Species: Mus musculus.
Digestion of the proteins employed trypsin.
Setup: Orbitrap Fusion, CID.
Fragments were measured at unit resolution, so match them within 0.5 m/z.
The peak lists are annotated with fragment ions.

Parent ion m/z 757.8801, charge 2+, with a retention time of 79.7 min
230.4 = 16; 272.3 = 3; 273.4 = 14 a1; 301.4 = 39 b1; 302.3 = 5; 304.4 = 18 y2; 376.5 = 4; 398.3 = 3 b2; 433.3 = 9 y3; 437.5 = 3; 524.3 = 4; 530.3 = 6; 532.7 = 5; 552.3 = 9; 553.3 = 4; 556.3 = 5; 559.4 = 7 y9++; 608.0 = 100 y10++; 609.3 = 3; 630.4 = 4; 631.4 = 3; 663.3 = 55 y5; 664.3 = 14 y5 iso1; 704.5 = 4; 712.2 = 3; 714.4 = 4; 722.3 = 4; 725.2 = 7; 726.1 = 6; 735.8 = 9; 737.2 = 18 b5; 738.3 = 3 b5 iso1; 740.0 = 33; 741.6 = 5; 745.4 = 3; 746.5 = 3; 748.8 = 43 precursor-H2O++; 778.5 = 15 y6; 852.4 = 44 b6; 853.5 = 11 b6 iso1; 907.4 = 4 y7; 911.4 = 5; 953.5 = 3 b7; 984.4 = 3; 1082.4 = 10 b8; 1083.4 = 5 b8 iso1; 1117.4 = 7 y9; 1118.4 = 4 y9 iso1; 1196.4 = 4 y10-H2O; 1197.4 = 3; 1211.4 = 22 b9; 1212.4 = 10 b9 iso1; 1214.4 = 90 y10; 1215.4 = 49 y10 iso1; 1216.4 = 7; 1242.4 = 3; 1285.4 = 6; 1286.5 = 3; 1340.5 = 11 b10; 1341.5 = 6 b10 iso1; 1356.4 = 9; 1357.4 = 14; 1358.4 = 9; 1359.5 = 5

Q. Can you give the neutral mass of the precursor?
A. It is 1513.746 Da, since (m/z − 1.00728) × 2 gives that value.

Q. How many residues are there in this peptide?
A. Residues: 11.

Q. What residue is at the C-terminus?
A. R, that is, arginine.

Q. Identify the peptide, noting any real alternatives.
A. [+229.1629]-APPLEDTEEER (0.99)

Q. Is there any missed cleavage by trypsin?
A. Count: 0.

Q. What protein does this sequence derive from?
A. Latent-transforming growth factor beta-binding protein 3 (Ltbp3, Q61810), residues 497 to 507; the same sequence is also encoded elsewhere (other genes: 1).